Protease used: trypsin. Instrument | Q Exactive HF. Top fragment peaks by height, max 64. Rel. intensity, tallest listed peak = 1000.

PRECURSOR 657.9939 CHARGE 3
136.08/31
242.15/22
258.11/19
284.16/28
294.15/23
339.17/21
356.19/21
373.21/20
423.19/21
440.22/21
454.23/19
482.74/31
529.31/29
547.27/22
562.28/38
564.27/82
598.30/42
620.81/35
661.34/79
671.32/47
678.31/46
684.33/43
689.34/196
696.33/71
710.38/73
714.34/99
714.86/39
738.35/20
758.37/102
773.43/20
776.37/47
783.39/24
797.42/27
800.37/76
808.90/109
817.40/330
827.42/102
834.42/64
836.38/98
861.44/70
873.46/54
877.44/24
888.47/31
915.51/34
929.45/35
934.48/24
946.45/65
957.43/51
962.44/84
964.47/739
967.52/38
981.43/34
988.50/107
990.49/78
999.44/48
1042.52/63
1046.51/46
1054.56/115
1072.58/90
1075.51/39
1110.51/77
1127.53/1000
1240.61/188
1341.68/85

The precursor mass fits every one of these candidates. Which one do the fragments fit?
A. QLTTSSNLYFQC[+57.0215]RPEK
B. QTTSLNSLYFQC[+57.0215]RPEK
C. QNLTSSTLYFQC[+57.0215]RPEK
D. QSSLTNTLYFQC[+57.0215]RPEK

Answer: C

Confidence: 98%
Peak identities: 373.21 is y3, 529.31 is y4, 689.34 is y5, 817.40 is y6, 964.47 is y7, 482.74 is y7++, 1127.53 is y8, 564.27 is y8++, 1240.61 is y9, 620.81 is y9++, 1341.68 is y10, 671.32 is y10++, 714.86 is y11++, 758.37 is y12++, 808.90 is y13++, 356.19 is b3, 800.37 is b13++, 946.45 is y7-H2O, 1110.51 is y8-NH3, 339.17 is b3-NH3, 440.22 is b4-NH3, 714.34 is b7-H2O, 827.42 is b8-H2O, 990.49 is b9-H2O, 136.08 is imm Y